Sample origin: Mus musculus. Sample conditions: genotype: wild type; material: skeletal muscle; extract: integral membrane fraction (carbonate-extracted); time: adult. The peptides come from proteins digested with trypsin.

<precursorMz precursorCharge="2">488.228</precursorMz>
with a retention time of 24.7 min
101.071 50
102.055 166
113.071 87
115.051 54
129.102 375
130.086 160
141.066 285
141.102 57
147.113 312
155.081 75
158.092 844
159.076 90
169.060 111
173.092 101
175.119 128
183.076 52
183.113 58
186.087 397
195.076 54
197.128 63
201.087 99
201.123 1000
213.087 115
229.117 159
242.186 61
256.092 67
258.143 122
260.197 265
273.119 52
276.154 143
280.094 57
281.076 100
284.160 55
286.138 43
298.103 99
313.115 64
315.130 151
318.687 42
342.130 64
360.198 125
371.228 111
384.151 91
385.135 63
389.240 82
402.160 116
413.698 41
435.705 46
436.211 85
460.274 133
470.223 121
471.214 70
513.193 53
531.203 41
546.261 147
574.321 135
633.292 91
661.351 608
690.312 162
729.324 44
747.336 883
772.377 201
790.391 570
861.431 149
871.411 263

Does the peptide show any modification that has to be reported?
Nope.

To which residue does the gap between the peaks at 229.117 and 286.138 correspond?
Taking the difference yields 57.021, in agreement with glycine (G), residue mass 57.021.

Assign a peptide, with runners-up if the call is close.
1. DLGGSGEGGAR (prob. 99%)

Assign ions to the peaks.
102.055	E immonium
158.092	y1-NH3
175.119	y1
186.087	internal-GGA
201.123	a2
229.117	b2
258.143	a3
286.138	b3
315.130	internal-EGGA
360.198	y4
546.261	y6
633.292	y7
690.312	y8
729.324	y9-H2O
747.336	y9

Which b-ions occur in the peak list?
b2 and b3.

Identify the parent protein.
NLR family member X1 (Nlrx1, Q3TL44), residues 885 to 895.

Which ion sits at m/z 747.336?
The peak at m/z 747.336 is the ion y9, which here means the last 9 residues (GGSGEGGAR), charge 1+.